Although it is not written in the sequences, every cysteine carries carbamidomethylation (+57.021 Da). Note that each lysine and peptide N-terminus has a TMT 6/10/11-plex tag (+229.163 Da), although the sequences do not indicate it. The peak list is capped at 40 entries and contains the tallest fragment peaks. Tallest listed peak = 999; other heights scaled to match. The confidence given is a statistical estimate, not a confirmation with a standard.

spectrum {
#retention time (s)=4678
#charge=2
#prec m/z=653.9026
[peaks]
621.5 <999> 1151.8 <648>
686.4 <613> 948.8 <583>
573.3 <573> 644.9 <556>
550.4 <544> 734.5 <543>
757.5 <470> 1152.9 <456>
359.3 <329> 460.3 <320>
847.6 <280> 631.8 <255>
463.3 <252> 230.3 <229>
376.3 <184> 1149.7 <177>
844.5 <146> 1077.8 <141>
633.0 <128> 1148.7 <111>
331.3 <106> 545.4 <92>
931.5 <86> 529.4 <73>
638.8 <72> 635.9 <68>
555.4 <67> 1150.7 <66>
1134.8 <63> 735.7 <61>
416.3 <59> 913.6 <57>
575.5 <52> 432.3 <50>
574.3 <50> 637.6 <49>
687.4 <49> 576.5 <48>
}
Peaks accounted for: 621.5 y4 | 686.4 b4 | 573.3 b3 | 644.9 parent-H2O^2+ | 550.4 y3 | 734.5 y5 | 757.5 b5 | 359.3 b1 | 460.3 b2 | 847.6 y6 | 463.3 y2 | 376.3 y1 | 844.5 b6 | 331.3 a1 | 545.4 a3 | 931.5 b7 | 555.4 b3-H2O | 735.7 y5 iso1 | 913.6 b7-H2O | 432.3 a2 | 574.3 b3 iso1 | 687.4 b4 iso1
Potential peptides:
1. ETLLASSK (confidence 0.99)
PTMs: only the fixed ones; Formula: C52[13C]8H105N11[15N]2O18; Monoisotopic mass: 1305.7910 Da; Mass error: -0.2 ppm; Intensity explained: 66%; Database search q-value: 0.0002; From protein: Structural maintenance of chromosomes protein (PAPYR_5151, A0ABQ8UIM5); Location: 1029-1036; Taxon: Paratrimastix pyriformis; Order not fixed by the main ion series: none

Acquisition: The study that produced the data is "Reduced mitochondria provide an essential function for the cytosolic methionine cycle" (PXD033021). Sample origin: Paratrimastix pyriformis. Peptides were generated by digestion with trypsin. The spectra come from Orbitrap Fusion, and fragmentation was by CID. Fragment m/z values are accurate only to about 0.5.